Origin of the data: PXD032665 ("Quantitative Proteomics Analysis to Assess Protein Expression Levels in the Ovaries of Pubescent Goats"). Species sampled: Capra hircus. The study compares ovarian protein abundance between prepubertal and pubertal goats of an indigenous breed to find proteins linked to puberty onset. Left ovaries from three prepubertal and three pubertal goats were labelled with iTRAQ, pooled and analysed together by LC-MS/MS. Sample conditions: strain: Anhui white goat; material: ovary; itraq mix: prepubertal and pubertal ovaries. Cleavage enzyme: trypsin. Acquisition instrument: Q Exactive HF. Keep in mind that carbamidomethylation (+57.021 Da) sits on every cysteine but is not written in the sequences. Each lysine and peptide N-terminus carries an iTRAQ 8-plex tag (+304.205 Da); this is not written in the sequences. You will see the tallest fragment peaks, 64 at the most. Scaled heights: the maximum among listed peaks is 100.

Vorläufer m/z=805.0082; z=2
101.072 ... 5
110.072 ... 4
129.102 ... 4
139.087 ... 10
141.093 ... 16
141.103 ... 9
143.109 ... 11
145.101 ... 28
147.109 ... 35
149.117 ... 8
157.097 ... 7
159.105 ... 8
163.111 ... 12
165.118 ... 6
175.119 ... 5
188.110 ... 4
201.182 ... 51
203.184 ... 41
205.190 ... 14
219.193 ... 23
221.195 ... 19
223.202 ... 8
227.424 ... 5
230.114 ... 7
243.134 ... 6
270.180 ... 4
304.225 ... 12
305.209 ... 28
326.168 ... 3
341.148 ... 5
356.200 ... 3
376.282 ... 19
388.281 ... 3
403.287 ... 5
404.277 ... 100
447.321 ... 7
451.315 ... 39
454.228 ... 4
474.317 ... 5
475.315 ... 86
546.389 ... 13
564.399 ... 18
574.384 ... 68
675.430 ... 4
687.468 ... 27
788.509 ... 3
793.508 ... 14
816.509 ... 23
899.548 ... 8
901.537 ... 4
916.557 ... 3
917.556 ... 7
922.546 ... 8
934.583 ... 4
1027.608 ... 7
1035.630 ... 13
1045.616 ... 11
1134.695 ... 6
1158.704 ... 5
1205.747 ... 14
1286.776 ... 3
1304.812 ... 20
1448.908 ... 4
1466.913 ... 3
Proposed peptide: VAVLETQLK
Match probability: 99%
Runners-up: none in contention
PTMs: only the fixed ones | Calculated monoisotopic mass: 1608.0072 Da | Precursor error: -3.3 ppm | Bonds covered: 8 of 8 | Residues whose order the peaks leave open: none
Ions assigned:
404.277: b1
475.315: b2
574.384: b3
451.315: y1
305.209: intact tag
687.468: b4
816.509: b5
376.282: a1
564.399: y2
793.508: y4
1035.630: y6
546.389: a3
1045.616: b7
899.548: b6-H2O
922.546: y5
230.114: int(TQ)
447.321: a2
1027.608: b7-H2O
917.556: b6
1134.695: y7
243.134: int(LE)
101.072: immonium Q
1158.704: b8
675.430: y3-NH3
788.509: a5